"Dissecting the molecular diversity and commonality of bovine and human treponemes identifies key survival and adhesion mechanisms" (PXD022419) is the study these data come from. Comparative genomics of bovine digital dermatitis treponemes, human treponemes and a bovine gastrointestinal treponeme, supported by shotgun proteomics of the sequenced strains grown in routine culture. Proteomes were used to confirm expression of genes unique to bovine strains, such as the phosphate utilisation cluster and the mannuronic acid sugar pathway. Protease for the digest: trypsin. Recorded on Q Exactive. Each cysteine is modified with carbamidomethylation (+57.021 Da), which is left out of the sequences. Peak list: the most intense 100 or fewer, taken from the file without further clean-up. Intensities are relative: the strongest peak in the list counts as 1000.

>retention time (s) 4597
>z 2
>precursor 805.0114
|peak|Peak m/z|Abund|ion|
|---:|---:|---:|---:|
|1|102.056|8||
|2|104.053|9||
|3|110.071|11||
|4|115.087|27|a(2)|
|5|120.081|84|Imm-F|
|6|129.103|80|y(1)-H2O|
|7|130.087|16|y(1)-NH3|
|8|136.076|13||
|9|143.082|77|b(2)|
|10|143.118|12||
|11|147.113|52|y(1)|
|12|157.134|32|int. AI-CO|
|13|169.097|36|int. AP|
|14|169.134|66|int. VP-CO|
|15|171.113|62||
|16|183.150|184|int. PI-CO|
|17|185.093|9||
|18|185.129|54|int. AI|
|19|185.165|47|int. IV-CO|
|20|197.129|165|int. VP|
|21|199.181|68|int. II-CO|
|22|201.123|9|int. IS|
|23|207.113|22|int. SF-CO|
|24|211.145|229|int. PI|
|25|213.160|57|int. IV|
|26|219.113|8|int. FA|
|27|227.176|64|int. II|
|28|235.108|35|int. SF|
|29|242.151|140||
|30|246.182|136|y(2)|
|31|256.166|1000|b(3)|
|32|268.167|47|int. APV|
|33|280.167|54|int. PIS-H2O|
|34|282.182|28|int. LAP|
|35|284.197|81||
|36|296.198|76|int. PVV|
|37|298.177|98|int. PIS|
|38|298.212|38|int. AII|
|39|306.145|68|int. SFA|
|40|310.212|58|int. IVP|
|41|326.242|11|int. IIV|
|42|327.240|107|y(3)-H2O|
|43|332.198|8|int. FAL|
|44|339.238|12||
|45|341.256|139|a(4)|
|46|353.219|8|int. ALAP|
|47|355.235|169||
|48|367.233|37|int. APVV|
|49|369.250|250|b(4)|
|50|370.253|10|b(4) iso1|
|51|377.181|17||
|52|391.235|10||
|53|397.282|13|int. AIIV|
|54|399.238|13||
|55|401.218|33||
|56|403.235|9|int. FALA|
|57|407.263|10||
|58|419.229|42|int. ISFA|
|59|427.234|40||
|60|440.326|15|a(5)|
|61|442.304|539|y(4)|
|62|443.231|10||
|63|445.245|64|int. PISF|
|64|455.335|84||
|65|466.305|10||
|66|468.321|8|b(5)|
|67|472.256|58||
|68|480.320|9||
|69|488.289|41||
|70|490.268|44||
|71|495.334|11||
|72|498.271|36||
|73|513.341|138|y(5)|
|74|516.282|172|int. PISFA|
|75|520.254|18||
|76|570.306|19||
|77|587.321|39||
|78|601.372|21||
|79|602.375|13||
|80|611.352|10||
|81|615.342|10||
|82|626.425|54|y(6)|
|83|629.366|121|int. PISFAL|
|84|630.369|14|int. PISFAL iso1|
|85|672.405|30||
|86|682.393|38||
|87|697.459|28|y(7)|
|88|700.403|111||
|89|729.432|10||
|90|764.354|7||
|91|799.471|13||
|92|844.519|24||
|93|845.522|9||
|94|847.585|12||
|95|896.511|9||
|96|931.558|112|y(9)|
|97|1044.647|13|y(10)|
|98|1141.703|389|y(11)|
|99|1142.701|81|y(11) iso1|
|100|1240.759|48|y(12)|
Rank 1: AAIIVPISFALAPVVK (confidence 99%)
Formula: C79H133N17O18 | Precursor error: +4.2 ppm | Explained intensity: 80% | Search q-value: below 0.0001 | Precursor neutral mass: 1608.008 Da | Order taken from the database: S8-F9, P13-V14